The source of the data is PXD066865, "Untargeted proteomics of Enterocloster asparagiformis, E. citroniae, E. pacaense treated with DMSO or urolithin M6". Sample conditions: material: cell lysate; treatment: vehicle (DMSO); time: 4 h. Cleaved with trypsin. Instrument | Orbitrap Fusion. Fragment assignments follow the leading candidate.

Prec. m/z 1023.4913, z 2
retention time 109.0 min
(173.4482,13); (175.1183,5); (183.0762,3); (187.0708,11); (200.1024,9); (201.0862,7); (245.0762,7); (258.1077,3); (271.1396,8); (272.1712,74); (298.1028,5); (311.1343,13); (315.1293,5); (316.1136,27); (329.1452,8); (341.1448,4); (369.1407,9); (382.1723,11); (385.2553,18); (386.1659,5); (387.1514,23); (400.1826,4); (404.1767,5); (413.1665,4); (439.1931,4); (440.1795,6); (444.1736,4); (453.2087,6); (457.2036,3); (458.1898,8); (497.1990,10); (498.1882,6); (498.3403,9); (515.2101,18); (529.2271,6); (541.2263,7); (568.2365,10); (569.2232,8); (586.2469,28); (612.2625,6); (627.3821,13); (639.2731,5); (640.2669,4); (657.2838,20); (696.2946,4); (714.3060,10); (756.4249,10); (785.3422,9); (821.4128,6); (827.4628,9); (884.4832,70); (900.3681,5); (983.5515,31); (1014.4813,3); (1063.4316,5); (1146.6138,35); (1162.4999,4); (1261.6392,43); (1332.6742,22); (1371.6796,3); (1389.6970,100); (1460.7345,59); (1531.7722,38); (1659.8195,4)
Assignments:
y1 +R: 175.12
y2 +P: 272.17
y3 +I: 385.26
y4 +L: 498.34
y5 +E: 627.38
y6 +E: 756.42
y7 +A: 827.46
y8 +G: 884.48
y9 +V: 983.55
y10 +Y: 1146.61
y11 +D: 1261.64
y12 +A: 1332.67
y13 +G: 1389.70
y14 +A: 1460.73
y15 +A: 1531.77
y16 +Q: 1659.82
b2 +AD: 187.07
b3 +E: 316.11
b4 +A: 387.15
b5 +Q: 515.21
b6 +A: 586.25
b7 +A: 657.28
b8 +G: 714.31
b9 +A: 785.34
b10 +D: 900.37
b11 +Y: 1063.43
b12 +V: 1162.50
y13-H2O: 1371.68
y16-H2O++: 821.41
b3-H2O: 298.10
b4-H2O: 369.14
b5-H2O: 497.20
b6-H2O: 568.24
b6-NH3: 569.22
b7-H2O: 639.27
b8-H2O: 696.29
prec-H2O++: 1014.48
internal-EA-H2O: 183.08
internal-AQ: 200.10
internal-EA: 201.09
internal-DE: 245.08
internal-GAE: 258.11
internal-AQA: 271.14
internal-EAQ-H2O: 311.13
internal-AGAD: 315.13
internal-EAQ: 329.15
internal-EAQA: 400.18
internal-DEAQ: 444.17
Rank 1: ADEAQAAGADYVGAEELIPR
Estimated probability: 0.99
Competing matches: -
PTMs: none
Calculated monoisotopic mass: 2044.9702 Da
Precursor error: -1.0 ppm
Cleavages seen: 18 of 19
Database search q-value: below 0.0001